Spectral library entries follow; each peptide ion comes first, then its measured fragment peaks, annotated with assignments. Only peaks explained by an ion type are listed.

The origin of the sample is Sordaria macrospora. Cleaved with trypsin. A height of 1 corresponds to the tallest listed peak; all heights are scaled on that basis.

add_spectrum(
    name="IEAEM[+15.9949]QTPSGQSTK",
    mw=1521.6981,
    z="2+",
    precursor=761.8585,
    peaks={129.10: (0.27, "y1-H2O"), 147.11: (0.08, "y1"), 201.09: (0.07, "int EA"), 215.14: (0.20, "a2"), 243.13: (0.25, "b2"), 248.16: (0.05, "y2"), 259.08: (0.03, "int EM[+15.9949]-H2O"), 276.10: (0.09, "int M[+15.9949]Q"), 277.08: (0.04, "int EM[+15.9949]"), 314.17: (0.12, "b3"), 335.19: (0.13, "y3"), 348.12: (0.06, "int AEM[+15.9949]"), 443.21: (0.04, "b4"), 520.27: (0.10, "y5"), 526.25: (0.03, "b5-CH4SO"), 607.30: (0.08, "y6"), 686.35: (0.06, "y7-H2O"), 704.36: (1.00, "y7"), 787.40: (0.05, "y8-H2O"), 805.41: (0.39, "y8"), 915.46: (0.03, "y9-H2O"), 916.43: (0.17, "y9-NH3"), 933.46: (0.15, "y9"), 1016.50: (0.11, "y10-CH4SO"), 1080.50: (0.16, "y10"), 1209.54: (0.08, "y11"), 1280.57: (0.14, "y12")}
)
Est. probability: 0.99

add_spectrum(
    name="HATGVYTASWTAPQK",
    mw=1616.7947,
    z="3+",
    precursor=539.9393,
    peaks={129.10: (0.11, "y1-H2O"), 136.08: (0.51, "imm Y"), 145.10: (0.05, "int AT-CO"), 147.11: (0.07, "y1"), 159.09: (0.39, "imm W"), 173.09: (0.05, "int AT"), 209.10: (0.20, "b2"), 226.12: (0.26, "int PQ"), 246.12: (0.07, "int SW-CO"), 258.14: (0.05, "y2-NH3"), 274.12: (0.05, "int SW"), 275.17: (0.05, "y2"), 354.21: (0.05, "y3-H2O"), 356.67: (0.10, "b7-H2O++"), 367.17: (0.10, "b4"), 372.22: (1.00, "y3"), 438.25: (0.12, "a5"), 443.26: (0.26, "y4"), 448.23: (0.07, "b5-H2O"), 466.24: (0.64, "b5"), 544.31: (0.41, "y5"), 601.31: (0.06, "a6"), 611.29: (0.05, "b6-H2O"), 629.30: (0.40, "b6"), 712.34: (0.32, "b7-H2O"), 783.37: (0.06, "b8-H2O"), 801.39: (0.10, "b8"), 817.42: (0.39, "y7"), 870.42: (0.17, "b9-H2O"), 888.45: (0.18, "y8")}
)
Est. probability: 0.99

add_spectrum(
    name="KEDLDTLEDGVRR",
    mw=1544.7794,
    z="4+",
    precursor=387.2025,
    peaks={112.09: (0.07, "imm R-NH3"), 175.12: (0.28, "y1"), 187.14: (0.19, "int TL-CO"), 215.14: (0.10, "int TL"), 240.13: (0.10, "b2-H2O"), 241.12: (0.06, "b2-NH3"), 258.14: (0.10, "b2"), 314.19: (0.11, "y2-NH3"), 355.16: (0.10, "b3-H2O"), 356.14: (0.12, "b3-NH3"), 373.17: (0.37, "b3"), 468.24: (0.06, "b4-H2O"), 470.28: (0.12, "y4-NH3"), 486.26: (0.28, "b4"), 487.31: (1.00, "y4"), 521.76: (0.15, "y9-H2O++"), 585.31: (0.10, "y5-NH3"), 601.28: (0.22, "b5"), 602.33: (0.30, "y5"), 684.31: (0.12, "b6-H2O"), 702.33: (0.11, "b6"), 713.37: (0.30, "y6-H2O"), 714.35: (0.12, "y6-NH3"), 844.46: (0.64, "y7"), 945.51: (0.52, "y8")}
)
Est. probability: 0.99

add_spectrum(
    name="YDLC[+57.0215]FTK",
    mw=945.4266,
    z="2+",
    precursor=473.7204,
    peaks={74.06: (0.02, "imm T"), 84.08: (0.05, "imm K-NH3"), 86.10: (0.21, "imm L/I"), 120.08: (0.08, "imm F"), 129.10: (0.08, "y1-H2O"), 130.09: (0.04, "y1-NH3"), 133.04: (0.03, "imm C(cam)"), 136.08: (1.00, "imm Y"), 147.11: (0.07, "y1"), 248.16: (0.09, "y2"), 251.10: (0.13, "a2"), 274.12: (0.05, "int LC[+57.0215]"), 279.10: (0.12, "b2"), 280.11: (0.02, "int C[+57.0215]F-CO"), 308.10: (0.03, "int C[+57.0215]F"), 389.15: (0.05, "int DLC[+57.0215]"), 395.23: (0.11, "y3"), 409.15: (0.02, "int C[+57.0215]FT"), 555.26: (0.15, "y4"), 668.34: (0.25, "y5"), 765.35: (0.02, "y6-H2O"), 783.37: (0.24, "y6")}
)
Est. probability: 0.99

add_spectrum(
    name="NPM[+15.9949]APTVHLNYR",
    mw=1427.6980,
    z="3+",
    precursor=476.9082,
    peaks={110.07: (0.72, "imm H"), 175.12: (0.20, "y1"), 181.10: (0.12, "int PT-H2O"), 195.08: (0.16, "b2-NH3"), 199.11: (0.15, "int PT"), 351.69: (0.44, "y5++"), 401.22: (0.14, "y6++"), 438.89: (0.26, "y11+++"), 452.22: (0.36, "y3"), 500.27: (0.84, "y8++"), 565.31: (1.00, "y4"), 702.37: (0.68, "y5"), 801.43: (0.21, "y6"), 902.49: (0.20, "y7"), 999.54: (0.30, "y8"), 1070.57: (0.76, "y9")}
)
Est. probability: 0.99